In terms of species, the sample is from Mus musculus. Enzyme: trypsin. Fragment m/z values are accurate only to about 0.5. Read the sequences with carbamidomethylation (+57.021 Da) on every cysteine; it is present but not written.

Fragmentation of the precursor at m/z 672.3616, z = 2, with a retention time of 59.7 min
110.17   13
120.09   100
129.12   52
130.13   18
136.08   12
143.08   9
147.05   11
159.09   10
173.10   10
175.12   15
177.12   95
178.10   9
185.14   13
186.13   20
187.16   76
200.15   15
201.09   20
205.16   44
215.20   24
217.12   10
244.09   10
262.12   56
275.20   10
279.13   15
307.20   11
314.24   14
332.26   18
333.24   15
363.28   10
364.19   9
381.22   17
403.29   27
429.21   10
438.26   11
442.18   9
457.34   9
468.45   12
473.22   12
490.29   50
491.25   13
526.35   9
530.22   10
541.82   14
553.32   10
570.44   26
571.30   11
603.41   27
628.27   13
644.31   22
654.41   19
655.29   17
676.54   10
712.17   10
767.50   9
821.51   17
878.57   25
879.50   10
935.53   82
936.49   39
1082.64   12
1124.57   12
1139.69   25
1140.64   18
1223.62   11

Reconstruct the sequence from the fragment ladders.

The neutral mass is 1342.709 Da for the 2+ precursor at m/z 672.3616.

The y-ion series, read from the C-terminus, with a start of 19.018 (water plus a proton):
y1 147.05: +128.03 = K/Q
y2 275.20: +128.15 = K/Q
y3 332.26: +57.06 = G
y4 403.29: +71.03 = A
y5 490.29: +87.00 = S
y6 603.41: +113.12 = L/I
y8 821.51: +218.10 = a gap that fits A + F, or A + M(+15.99), or M + S (order open)
y9 878.57: +57.06 = G
y10 935.53: +56.96 = G
y11 1082.64: +147.11 = F
y12 1139.69: +57.05 = G
Last y ion to MH+: 204.03 = a gap that fits F + G, or G + M(+15.99) (order open)

Reading the b ions from the N-terminus, with a proton (1.007) as the start:
b2 205.16: +204.15 = a gap that fits F + G, or G + M(+15.99) (order open)
b3 262.12: +56.96 = G

Reading, N- to C-terminus: [204.15]GFGG[218.10]LSAG(K/Q)(K/Q) (unresolved stretches are given as masses). Any L could be I.

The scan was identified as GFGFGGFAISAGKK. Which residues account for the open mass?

The gap of 204.15 is GF, calculated 204.090.
The gap of 218.10 is FA, calculated 218.106.
Peptide mass: 1342.703 Da (calculated).

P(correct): 99%
Annotation: imm F 120.09, y1-H2O 129.12, y1 147.05, a2 177.12, b2-H2O 187.16, b2 205.16, b3-H2O 244.09, b3 262.12, y2 275.20, y3-H2O 314.24, y3 332.26, a4 381.22, y4 403.29, a5 438.26, y10²⁺ 468.45, y5 490.29, y5 M+1 491.25, y11²⁺ 541.82, y12²⁺ 570.44, y6 603.41, y8 821.51, y9 878.57, y9 M+1 879.50, y10 935.53, y10 M+1 936.49, y11 1082.64, y12 1139.69, y12 M+1 1140.64